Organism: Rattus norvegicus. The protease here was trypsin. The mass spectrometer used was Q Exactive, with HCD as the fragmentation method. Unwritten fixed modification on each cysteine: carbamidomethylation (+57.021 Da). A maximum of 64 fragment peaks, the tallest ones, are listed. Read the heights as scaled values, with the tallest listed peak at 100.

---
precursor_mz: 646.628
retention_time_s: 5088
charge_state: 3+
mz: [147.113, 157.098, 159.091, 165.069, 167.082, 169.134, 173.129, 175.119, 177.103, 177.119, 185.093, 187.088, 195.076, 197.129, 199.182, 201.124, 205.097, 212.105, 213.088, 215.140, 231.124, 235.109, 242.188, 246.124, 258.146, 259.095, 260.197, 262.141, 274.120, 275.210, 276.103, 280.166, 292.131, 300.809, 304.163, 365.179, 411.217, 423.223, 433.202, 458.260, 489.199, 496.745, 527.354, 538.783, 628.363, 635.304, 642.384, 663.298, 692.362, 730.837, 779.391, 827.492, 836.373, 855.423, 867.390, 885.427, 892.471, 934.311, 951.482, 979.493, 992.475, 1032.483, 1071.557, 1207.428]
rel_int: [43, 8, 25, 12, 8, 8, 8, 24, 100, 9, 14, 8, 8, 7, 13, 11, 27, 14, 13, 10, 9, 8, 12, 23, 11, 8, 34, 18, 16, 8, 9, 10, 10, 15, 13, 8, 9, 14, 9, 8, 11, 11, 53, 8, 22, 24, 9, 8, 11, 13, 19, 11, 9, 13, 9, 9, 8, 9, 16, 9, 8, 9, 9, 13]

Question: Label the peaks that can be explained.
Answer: 147.113 is y1 +K; 260.197 is y2 +I; 527.354 is y5 +PAV; 642.384 is y6 +D; 827.492 is y8 +GK; 1071.557 is y10 +DE; 730.837 is y13(2+) +DNC; 867.390 is y15(2+) +SW; 205.097 is b2 +GF; 292.131 is b3 +S; 242.188 is y2-H2O; 187.088 is b2-H2O; 274.120 is b3-H2O; 177.103 is a2; 159.091 is imm(W)

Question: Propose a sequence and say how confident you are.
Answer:
- GFSWDNCDEGKDPAVIK - 0.99